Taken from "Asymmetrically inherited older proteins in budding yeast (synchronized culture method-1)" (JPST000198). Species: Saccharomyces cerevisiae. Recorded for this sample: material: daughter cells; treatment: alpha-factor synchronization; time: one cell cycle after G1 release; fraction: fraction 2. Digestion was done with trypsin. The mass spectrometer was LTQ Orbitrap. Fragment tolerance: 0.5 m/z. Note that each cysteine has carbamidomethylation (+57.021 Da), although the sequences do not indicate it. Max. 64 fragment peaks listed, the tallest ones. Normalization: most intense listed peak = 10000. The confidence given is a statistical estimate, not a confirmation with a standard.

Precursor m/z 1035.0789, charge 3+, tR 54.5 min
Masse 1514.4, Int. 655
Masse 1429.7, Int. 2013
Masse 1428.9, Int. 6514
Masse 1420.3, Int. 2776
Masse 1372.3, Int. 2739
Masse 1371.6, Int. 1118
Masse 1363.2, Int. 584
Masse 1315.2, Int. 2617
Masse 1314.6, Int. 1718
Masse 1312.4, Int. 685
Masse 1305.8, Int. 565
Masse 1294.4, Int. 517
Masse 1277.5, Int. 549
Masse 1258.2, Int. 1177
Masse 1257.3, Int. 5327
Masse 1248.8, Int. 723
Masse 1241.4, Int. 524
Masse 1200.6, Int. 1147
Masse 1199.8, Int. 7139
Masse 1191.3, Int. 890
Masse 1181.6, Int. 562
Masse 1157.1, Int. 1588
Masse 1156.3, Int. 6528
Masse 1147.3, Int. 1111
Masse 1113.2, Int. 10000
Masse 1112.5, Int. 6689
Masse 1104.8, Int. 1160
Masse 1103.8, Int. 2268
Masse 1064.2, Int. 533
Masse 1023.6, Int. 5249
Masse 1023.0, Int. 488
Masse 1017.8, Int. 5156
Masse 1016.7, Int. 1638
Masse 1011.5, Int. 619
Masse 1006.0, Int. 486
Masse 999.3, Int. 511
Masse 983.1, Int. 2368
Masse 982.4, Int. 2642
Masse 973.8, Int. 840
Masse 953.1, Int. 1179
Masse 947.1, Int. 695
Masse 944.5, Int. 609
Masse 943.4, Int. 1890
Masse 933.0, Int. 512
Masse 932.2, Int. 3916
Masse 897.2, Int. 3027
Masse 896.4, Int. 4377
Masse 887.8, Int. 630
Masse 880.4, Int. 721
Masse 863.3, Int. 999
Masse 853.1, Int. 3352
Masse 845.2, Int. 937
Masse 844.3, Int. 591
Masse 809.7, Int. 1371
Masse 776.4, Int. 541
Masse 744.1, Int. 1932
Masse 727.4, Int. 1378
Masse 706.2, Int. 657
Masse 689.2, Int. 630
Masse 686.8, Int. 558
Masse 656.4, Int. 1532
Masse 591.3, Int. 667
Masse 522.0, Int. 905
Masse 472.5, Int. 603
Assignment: SCNNDDSSPYTASSMNTNDVSEAGTEGHR 99%
Modifications: only the fixed ones; Chemical formula: C119H183N39O55S2; Mass error: -0.5 ppm; Intensity explained: 54%; Backbone bonds with an ion: 17 of 28; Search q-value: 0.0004; Protein match: Eisosome protein SEG2 (SEG2, P34250); Residues: 1022-1050; Measured neutral mass: 3102.215 Da; Residues whose order the peaks leave open: S14-N16, T17-D19, S21-E22, A23-R29
What each peak is: 1199.8 [y23++] | 1112.5 [y21++] | 1156.3 [y22++] | 1428.9 [y27++] | 1257.3 [y24++] | 896.4 [y17++] | 932.2 [y18++] | 853.1 [y16++] | 1372.3 [y13] | 982.4 [y19++] | 1103.8 [y21-NH3++ or y21-H2O++] | 744.1 [y14++ or b14++] | 943.4 [y9] | 1314.6 [y25++] | 727.4 [y7] | 809.7 [y15++ or b15++] | 1371.6 [y26++] | 522.0 [y10++] | 880.4 [b8] | 1312.4 [b12] | 591.3 [b5] | 706.2 [b6] | 689.2 [b6-NH3] | 944.5 [y9 M+1] | 686.8 [y13++] | 1064.2 [y20++] | 1241.4 [b11] | 1006.0 [y28+++]